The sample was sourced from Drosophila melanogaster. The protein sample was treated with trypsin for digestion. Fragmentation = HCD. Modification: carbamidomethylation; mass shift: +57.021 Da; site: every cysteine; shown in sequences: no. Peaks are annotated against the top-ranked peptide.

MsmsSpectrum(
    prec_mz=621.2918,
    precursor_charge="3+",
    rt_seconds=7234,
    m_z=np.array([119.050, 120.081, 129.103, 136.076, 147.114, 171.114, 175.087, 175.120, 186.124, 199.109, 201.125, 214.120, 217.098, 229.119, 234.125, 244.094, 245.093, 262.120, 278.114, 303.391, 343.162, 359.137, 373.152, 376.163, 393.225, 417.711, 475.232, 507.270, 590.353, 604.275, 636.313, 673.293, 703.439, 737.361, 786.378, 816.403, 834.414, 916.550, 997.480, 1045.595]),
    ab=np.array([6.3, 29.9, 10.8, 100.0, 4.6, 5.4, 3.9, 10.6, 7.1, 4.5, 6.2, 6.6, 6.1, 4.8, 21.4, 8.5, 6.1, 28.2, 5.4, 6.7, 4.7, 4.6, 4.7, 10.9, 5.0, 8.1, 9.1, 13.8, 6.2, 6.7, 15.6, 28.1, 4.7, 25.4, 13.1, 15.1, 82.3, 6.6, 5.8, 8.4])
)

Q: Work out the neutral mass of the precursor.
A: Using (m/z − 1.00728) × 3, the mass is 1860.854 Da.

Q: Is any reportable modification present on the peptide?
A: Modifications to report: none.

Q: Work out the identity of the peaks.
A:
175.120 → y1 +R
393.225 → y3 +AF
507.270 → y4 +N
636.313 → y5 +E
737.361 → y6 +T
834.414 → y7 +P
417.711 → y7^2
997.480 → y8 +Y
262.120 → b2 +NF
376.163 → b3 +N
475.232 → b4 +V
604.275 → b5 +E
816.403 → y7-H2O
245.093 → b2-NH3
359.137 → b3-NH3
234.125 → a2
171.114 → int. PT-CO
186.124 → int. NV-CO
199.109 → int. PT
201.125 → int. VE-CO
214.120 → int. NV
229.119 → int. VE
244.094 → int. EN
278.114 → int. NY
343.162 → int. NVE
120.081 → imm(F)
136.076 → imm(Y)

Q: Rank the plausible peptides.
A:
#1 NFNVEFNYPTENAFR, probability 99%

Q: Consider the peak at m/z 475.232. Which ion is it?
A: m/z 475.232, ion b4, the first 4 residues (NFNV), charge 1+.

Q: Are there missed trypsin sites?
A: The peptide contains none.

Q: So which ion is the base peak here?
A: The m/z 136.076 peak is imm(Y), meaning the immonium ion of tyrosine.